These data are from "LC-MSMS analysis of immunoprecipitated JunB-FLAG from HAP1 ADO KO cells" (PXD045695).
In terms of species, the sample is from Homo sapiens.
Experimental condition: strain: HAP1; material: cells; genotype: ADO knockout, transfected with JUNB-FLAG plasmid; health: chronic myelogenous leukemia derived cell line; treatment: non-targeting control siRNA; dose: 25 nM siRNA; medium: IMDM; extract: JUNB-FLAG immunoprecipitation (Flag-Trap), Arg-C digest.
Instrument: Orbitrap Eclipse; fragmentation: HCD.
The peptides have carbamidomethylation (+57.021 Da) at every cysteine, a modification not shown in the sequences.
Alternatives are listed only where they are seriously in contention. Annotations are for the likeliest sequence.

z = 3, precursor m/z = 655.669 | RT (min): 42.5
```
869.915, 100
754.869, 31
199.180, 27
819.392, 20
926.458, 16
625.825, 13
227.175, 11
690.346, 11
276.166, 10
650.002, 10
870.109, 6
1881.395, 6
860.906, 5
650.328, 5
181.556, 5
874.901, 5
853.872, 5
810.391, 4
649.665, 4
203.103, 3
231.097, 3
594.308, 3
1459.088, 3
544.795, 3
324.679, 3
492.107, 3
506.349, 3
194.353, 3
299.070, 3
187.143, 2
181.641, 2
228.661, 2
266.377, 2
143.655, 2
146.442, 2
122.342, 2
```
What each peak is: 199.180 -> a(2); 203.103 -> int(TE-CO); 227.175 -> b(2); 231.097 -> int(TE); 276.166 -> y(2); 625.825 -> y(10)^2; 649.665 -> parent-H2O^3; 690.346 -> y(6); 754.869 -> y(12)^2; 810.391 -> y(13)-H2O^2; 819.392 -> y(13)^2; 860.906 -> y(14)-H2O^2; 869.915 -> y(14)^2; 926.458 -> y(15)^2
Top hit: LLTEEEYRIQGEVETR (confidence 0.90)
Modified residues: none
Molecular formula: C84H137N23O31
Bonds covered: 7 of 15
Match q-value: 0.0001
Neutral mass: 1963.985 Da